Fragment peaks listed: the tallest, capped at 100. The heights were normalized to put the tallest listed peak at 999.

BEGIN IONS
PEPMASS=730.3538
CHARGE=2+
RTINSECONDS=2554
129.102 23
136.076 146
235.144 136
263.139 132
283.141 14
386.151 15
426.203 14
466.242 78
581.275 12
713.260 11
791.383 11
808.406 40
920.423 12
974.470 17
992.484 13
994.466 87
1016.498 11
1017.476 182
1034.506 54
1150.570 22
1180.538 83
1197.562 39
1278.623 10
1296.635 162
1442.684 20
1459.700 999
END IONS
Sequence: YVYPEARDRQY (almost certain)
Modified residues: none; Formula: C66H94N18O20; Theoretical neutral mass: 1458.6892 Da; Error: +2.6 ppm; Matched intensity: 95%; Cleavages seen: 8 of 10; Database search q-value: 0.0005; Taxon: Homo sapiens; Residues whose order the peaks leave open: P4-E5, A6-R7
Peak identities:
136.076 → imm. Y
235.144 → a2
263.139 → b2
426.203 → b3
466.242 → y3
581.275 → y4
791.383 → y6-NH3
808.406 → y6
920.423 → y7-NH3
994.466 → b8
1016.498 → y8-H2O
1017.476 → y8-NH3
1034.506 → y8
1150.570 → b9
1180.538 → y9-NH3
1197.562 → y9
1278.623 → b10
1296.635 → y10
1459.700 → precursor

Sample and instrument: Source species: Homo sapiens. The sample: extract: MHC class I immunoprecipitated peptides. Peptides analyzed as is, no protease digest. Which instrument? orbitrap.